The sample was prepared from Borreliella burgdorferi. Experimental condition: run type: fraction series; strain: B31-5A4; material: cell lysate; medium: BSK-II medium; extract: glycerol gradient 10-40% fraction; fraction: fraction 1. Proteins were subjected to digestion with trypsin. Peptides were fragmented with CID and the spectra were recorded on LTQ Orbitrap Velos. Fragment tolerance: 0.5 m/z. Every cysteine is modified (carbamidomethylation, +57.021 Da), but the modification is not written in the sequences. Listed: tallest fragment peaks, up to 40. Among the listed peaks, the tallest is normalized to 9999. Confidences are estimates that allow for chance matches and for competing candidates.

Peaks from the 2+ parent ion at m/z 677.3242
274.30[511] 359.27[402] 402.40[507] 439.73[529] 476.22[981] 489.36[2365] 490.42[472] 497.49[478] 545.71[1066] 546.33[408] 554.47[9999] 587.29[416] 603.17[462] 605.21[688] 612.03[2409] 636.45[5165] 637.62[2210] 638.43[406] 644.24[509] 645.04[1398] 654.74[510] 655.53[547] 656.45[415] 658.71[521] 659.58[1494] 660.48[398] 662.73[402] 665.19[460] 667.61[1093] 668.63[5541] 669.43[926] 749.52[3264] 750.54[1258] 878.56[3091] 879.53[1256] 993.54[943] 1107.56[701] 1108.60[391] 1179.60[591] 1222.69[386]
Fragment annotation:
554.47 → y9^2
668.63 → parent-H2O^2
636.45 → y5
749.52 → y6
878.56 → y7
612.03 → y10^2
489.36 → y4
637.62 → y5 isotope
750.54 → y6 isotope
879.53 → y7 isotope
476.22 → b4
993.54 → y8
1107.56 → y9
605.21 → b5
1179.60 → b10
439.73 → y7^2
274.30 → y2
402.40 → y3
497.49 → y8^2
490.42 → y4 isotope
587.29 → b5-H2O
1108.60 → y9 isotope
1222.69 → y10
Rank 1: MDNDEIFSKVR
Probability: 0.99
Error: -4.1 ppm; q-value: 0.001; Protein: Acyl carrier protein (acpP, O51647); Precursor neutral mass: 1352.634 Da; Residues the ladder does not order: none